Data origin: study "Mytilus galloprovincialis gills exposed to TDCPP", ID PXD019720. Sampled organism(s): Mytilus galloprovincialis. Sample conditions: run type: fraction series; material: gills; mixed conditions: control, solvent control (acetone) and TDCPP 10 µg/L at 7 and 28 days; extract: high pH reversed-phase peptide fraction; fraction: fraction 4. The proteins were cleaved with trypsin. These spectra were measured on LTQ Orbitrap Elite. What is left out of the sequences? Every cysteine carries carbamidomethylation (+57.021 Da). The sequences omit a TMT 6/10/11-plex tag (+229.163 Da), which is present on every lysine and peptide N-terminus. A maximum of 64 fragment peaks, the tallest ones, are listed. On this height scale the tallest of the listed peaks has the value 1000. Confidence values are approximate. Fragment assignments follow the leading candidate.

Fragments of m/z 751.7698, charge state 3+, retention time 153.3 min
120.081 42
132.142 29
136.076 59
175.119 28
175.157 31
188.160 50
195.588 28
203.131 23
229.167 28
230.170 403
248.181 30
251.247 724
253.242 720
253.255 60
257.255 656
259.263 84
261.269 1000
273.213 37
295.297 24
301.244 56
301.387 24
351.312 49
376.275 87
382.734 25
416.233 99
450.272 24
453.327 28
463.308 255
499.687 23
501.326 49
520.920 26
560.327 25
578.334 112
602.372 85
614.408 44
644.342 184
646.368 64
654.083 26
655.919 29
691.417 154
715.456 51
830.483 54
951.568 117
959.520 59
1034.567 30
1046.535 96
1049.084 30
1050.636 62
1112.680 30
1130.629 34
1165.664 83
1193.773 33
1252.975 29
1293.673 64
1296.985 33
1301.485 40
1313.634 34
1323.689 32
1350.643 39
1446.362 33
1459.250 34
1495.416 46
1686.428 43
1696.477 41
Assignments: 376.275 [y1 +K], 463.308 [y2 +S], 578.334 [y3 +D], 691.417 [y4 +L], 951.568 [y6 +FI], 1050.636 [y7 +V], 1165.664 [y8 +D], 416.233 [b2 +AD], 644.342 [b4 +LD], 560.327 [y3-H2O], 273.213 [a1], 501.326 [a3], 120.081 [imm F], 230.170 [cleaved tag]
Best match: ADLDSKDVFILDSK (99%)
Chemical formula: C93[13C]12H172N19[15N]3O31
Precursor error: +0.1 ppm
Share of listed intensity explained: 26%
Cleavages seen: 9 of 13
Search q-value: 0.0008
Source protein: Actin-modulator (MGAL_10B002664, A0A8B6D0L8)
Protein positions: 299-312
Taxon: Mytilus galloprovincialis